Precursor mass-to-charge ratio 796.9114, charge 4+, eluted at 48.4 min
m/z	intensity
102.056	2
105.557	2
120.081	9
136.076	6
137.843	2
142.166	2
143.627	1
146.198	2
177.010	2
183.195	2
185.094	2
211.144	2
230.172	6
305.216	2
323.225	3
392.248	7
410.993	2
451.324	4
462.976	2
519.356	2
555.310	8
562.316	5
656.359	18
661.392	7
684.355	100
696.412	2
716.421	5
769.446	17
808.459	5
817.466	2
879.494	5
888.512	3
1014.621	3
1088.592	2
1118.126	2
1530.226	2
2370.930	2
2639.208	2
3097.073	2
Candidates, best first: {"[TMTpro]-QEVFAYSPSPSSESPSLGAAATPIIMSR": "90%"}
Modified residues: a TMTpro tag on the N-terminus | Calculated mass: 3183.6083 Da | Precursor error: +2.6 ppm | Bonds covered: 7 of 27 | Source protein: Rap1 GTPase-activating protein 2 (Rap1gap2, Q5SVL6) | Location: 654-681 | Species: Mus musculus | Residues the ladder does not order: Q1-E2, Y6-A20, P23-R28
Annotation: {"102.056": "E immonium", "120.081": "F immonium", "136.076": "Y immonium", "305.216": "tag ion", "562.316": "b2", "661.392": "b3", "716.421": "y6", "808.459": "b4", "817.466": "y7", "879.494": "b5", "888.512": "y8"}

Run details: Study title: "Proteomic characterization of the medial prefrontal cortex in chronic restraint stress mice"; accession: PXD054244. The origin of the sample is Mus musculus. Sample conditions: material: medial prefrontal cortex. Proteolysis was carried out with trypsin. Acquisition instrument: Orbitrap Fusion Lumos.